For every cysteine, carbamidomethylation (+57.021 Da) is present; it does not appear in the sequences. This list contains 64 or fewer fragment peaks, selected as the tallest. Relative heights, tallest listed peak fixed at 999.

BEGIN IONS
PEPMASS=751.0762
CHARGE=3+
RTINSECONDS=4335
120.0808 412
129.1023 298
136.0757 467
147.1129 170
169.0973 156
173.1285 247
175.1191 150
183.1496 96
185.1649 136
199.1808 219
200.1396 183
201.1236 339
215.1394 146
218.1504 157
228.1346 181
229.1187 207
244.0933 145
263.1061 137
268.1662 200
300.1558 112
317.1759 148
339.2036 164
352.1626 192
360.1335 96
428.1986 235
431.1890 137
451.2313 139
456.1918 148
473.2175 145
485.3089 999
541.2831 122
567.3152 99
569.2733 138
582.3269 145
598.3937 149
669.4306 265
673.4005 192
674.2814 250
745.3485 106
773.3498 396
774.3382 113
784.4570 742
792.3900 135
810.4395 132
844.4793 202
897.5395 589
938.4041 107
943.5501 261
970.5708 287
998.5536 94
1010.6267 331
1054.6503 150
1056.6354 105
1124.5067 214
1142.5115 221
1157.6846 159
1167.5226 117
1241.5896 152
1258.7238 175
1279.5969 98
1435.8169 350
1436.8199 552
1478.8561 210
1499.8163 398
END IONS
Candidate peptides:
1) AGVEEGMVPGGGTVLIDAIPAVAK	90%
Mods: none; Share of listed intensity explained: 44%; Stretches of unproven order: A1-V3, E4-M7, P9-T13, P20-V22
Marked peaks: y1 = 147.1129, y2 = 218.1504, y5 = 485.3089, y6 = 598.3937, y7 = 669.4306, y8 = 784.4570, y9 = 897.5395, y10 = 1010.6267, y16 = 1478.8561, b3 = 228.1346, b7 = 674.2814, b8 = 773.3498, b13 = 1142.5115, b14 = 1241.5896, y1-18 = 129.1023, y2-17 = 201.1236, b13-18 = 1124.5067, a3 = 200.1396, int(PAV) = 268.1662, int(IDA) = 300.1558, int(PAVA) = 339.2036

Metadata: The protease used was trypsin. Tandem mass spectra were obtained on Orbitrap Exploris 480.